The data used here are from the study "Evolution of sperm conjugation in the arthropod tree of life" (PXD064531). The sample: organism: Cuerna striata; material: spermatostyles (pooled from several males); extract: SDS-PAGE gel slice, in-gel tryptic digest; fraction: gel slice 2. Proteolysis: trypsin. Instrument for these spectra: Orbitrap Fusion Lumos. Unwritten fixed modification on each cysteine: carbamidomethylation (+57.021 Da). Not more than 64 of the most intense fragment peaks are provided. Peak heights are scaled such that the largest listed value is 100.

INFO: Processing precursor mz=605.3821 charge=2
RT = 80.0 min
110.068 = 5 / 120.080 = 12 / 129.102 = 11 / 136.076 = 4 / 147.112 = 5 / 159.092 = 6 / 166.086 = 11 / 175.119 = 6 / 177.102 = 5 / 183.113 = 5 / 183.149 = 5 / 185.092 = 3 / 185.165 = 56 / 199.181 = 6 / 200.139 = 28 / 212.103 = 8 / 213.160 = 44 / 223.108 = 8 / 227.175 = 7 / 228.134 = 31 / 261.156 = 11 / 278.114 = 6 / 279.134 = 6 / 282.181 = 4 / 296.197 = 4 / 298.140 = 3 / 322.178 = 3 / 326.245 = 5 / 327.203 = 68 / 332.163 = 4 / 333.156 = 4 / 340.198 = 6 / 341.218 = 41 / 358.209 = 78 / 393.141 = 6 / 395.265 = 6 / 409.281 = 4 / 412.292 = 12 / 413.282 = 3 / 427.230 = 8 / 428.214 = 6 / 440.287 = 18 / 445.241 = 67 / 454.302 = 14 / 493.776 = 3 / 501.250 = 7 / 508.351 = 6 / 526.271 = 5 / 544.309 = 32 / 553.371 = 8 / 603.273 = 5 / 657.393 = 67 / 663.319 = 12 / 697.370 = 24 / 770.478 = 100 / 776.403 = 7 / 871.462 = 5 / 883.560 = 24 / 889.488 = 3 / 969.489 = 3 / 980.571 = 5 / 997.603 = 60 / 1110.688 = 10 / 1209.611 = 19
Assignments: 147.112 = y1+ +K, 261.156 = y2+ +N, 358.209 = y3+ +P, 445.241 = y4+ +S, 544.309 = y5+ +V, 657.393 = y6+ +I, 770.478 = y7+ +I, 883.560 = y8+ +I, 997.603 = y9+ +N, 1110.688 = y10+ +L, 213.160 = b2+ +VL, 327.203 = b3+ +N, 440.287 = b4+ +I, 553.371 = b5+ +I, 129.102 = y1-H2O+, 340.198 = y3-H2O+, 427.230 = y4-H2O+, 428.214 = y4-NH3+, 980.571 = y9-NH3+, 185.165 = a2+, 412.292 = a4+, 185.092 = SP internal, 199.181 = II-CO internal, 200.139 = LN-CO internal, 212.103 = PN internal, 227.175 = II internal, 228.134 = LN internal, 326.245 = IIV internal, 341.218 = LNI internal, 454.302 = LNII internal
Likeliest peptide: VLNIIIVSPNK [firm]
Mods: none | Molecular formula: C56H100N14O15 | Theoretical neutral mass: 1208.7493 Da | Precursor mass error: +0.3 ppm | Measured neutral mass: 1208.750 Da | Order taken from the database: none